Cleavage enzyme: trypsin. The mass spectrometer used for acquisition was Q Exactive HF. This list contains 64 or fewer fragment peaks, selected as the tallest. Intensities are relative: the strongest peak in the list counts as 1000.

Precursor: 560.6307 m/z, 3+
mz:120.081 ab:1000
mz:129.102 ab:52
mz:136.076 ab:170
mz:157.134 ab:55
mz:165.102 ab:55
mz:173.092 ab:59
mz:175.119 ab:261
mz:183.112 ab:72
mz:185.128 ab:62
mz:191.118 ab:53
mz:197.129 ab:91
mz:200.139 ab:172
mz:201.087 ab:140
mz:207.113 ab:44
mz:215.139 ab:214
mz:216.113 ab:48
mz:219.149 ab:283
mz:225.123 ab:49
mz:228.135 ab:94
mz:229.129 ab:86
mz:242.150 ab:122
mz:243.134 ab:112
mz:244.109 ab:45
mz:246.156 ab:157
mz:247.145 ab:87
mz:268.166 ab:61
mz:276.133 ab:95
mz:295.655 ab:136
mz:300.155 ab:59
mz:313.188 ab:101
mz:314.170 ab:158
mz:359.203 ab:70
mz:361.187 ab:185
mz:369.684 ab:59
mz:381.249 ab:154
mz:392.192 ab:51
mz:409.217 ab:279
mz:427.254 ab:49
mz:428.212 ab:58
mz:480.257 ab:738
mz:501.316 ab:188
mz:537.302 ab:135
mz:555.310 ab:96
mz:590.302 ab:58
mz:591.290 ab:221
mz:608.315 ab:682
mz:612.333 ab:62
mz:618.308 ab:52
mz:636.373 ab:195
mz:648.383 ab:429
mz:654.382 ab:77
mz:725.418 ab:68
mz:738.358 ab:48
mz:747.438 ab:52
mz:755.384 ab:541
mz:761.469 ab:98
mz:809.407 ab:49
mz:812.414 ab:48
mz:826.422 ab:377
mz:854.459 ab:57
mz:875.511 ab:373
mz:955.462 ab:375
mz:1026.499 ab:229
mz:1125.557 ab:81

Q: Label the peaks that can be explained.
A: imm. F (120.08); imm. Y (136.08); LA-CO internal (157.13); AE-CO internal (173.09); y1 (175.12); LA internal (185.13); QV-CO internal (200.14); AE internal (201.09); a2 (215.14); b2-H2O (225.12); QV internal (228.14); y2-NH3 (229.13); IQ internal (242.15); b2 (243.13); y2 (246.16); FQ internal (276.13); VAE internal (300.16); AIQ internal (313.19); b3 (314.17); y6-NH3^2 (369.68); y3-NH3 (392.19); y3 (409.22); b4 (427.25); QVAE internal (428.21); y4 (480.26); b5-H2O (537.30); b5 (555.31); y5-NH3 (591.29); y5 (608.32); y11-H2O^2 (618.31); b6-H2O (636.37); b6 (654.38); b7 (725.42); y6-NH3 (738.36); y6 (755.38); y7 (826.42); b8 (854.46); y8 (955.46); y9 (1026.50); y10 (1125.56)

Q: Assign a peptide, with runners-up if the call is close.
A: ELAIQVAEAFQAYAR
Chance of being right: 99%

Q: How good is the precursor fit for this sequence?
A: The deviation from the calculated m/z of 560.6299 is +1.4 ppm.